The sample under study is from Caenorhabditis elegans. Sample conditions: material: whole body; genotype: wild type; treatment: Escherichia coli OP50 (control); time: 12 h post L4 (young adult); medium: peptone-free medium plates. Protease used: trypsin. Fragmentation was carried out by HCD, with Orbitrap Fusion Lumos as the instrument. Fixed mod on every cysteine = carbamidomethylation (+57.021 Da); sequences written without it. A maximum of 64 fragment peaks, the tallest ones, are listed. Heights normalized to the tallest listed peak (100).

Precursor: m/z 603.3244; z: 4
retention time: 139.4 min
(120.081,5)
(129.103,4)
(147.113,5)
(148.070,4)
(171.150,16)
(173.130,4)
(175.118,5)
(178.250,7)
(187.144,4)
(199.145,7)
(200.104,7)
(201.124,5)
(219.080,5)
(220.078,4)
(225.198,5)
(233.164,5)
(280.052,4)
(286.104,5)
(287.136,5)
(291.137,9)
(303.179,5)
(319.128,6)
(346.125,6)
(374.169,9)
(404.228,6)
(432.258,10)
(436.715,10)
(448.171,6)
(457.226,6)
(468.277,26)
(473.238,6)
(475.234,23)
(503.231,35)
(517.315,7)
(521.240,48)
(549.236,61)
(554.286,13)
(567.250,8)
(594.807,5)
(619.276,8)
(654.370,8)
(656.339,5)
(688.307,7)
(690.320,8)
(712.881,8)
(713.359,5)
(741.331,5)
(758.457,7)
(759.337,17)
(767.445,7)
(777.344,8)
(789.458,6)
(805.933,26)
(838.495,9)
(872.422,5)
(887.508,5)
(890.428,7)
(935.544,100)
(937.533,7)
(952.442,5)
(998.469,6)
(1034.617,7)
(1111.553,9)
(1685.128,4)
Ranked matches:
- AM(ox)ADTLASILSSAQVPAITIHGAR (confidence 99%)
Chemical formula: C103H176N30O34S; Precursor mass error: -0.0 ppm; Bonds covered: 12 of 23; Order taken from the database: A1-M2, A3-L6, L10-Q14, T19-H21, G22-A23
Peak assignments: 175.118 (y1); 303.179 (y3); 654.370 (y6); 767.445 (y7); 838.495 (y8); 935.544 (y9); 468.277 (y9 2+); 1034.617 (y10); 219.080 (b2); 619.276 (b6); 690.320 (b7); 777.344 (b8); 890.428 (b9); 887.508 (y18-H2O 2+); 759.337 (b8-H2O); 872.422 (b9-H2O); 287.136 (internal SAQ); 374.169 (internal SSAQ)